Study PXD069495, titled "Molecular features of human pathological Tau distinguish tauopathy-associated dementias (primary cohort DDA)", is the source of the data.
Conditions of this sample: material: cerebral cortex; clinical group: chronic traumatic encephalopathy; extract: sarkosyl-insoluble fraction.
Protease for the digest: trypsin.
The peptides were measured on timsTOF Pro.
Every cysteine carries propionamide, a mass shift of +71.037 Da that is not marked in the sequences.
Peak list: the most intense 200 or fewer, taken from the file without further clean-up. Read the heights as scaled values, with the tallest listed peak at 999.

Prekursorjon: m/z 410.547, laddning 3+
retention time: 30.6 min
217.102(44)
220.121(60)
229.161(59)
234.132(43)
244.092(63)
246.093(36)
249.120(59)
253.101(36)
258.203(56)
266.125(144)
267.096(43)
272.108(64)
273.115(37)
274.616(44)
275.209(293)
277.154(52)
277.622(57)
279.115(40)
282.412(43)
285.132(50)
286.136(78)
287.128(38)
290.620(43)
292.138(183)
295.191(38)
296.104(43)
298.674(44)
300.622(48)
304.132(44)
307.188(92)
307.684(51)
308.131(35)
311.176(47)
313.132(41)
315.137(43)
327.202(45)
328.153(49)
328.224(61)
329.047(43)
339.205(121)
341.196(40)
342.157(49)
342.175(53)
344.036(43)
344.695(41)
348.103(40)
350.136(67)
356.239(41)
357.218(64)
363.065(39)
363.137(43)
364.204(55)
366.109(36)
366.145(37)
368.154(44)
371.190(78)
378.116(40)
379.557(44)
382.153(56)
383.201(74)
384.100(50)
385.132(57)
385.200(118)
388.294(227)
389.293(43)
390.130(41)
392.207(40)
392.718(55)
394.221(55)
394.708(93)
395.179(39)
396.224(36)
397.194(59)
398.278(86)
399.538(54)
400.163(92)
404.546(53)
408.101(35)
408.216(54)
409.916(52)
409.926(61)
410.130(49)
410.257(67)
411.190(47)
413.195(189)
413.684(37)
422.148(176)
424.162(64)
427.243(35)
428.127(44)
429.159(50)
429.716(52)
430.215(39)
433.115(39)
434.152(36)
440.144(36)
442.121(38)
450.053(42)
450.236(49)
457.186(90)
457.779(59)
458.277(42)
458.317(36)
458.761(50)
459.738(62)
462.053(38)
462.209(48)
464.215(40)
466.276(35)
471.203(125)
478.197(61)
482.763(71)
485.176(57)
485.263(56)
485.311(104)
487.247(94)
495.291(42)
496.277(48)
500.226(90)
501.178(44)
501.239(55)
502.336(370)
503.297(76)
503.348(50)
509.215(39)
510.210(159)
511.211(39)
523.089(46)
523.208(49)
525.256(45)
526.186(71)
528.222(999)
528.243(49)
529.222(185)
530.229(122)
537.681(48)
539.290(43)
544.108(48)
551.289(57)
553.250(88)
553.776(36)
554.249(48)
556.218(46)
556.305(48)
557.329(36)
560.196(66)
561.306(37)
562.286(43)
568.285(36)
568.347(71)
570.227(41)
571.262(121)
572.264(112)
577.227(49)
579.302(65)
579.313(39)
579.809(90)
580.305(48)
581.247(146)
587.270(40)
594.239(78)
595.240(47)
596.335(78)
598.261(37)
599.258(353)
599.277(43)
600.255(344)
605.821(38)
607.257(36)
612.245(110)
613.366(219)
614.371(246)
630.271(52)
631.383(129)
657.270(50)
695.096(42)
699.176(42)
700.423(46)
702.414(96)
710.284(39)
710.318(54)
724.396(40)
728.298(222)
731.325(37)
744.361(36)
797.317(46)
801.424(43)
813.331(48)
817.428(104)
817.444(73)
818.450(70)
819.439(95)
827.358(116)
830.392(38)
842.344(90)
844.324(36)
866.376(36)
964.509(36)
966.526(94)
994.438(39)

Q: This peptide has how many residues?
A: A total of 11 residues.

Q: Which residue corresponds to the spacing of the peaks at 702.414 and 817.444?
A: Subtraction gives 115.030, which matches the residue mass of aspartate (D) (115.027).

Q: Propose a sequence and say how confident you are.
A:
1. AGHFDAENIKK, probability 99%

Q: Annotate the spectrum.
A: 244.092 is int EN, 266.125 is b3, 275.209 is y2, 307.188 is y5-H2O++, 307.684 is y5-NH3++, 342.157 is int GHF, 385.200 is a4, 388.294 is y3, 395.179 is b4-H2O, 400.163 is int HFD, 404.546 is prec-H2O+++, 413.195 is b4, 457.186 is int GHFD, 471.203 is int HFDA, 482.763 is y8++, 485.311 is y4-NH3, 500.226 is a5, 502.336 is y4, 510.210 is b5-H2O, 511.211 is b5-H2O iso1, 528.222 is b5, 529.222 is b5 iso1, 530.229 is b5 iso2, 551.289 is y9++, 571.262 is a6, 581.247 is b6-H2O, 599.258 is b6, 613.366 is y5-H2O, 631.383 is y5, 702.414 is y6, 710.284 is b7-H2O, 728.298 is b7, 817.444 is y7, 818.450 is y7 iso1, 842.344 is b8, 964.509 is y8

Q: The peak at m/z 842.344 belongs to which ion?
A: Peak at m/z 842.344, assigned b8: the first 8 residues (AGHFDAEN), charge 1+.

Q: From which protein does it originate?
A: Spectrin alpha chain, non-erythrocytic 1 (SPTAN1, Q13813), residues 747 to 757.

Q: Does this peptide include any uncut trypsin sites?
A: Yes; the enzyme missed 1, after K10.

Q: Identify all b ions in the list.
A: b3, b4, b5, b6, b7 and b8.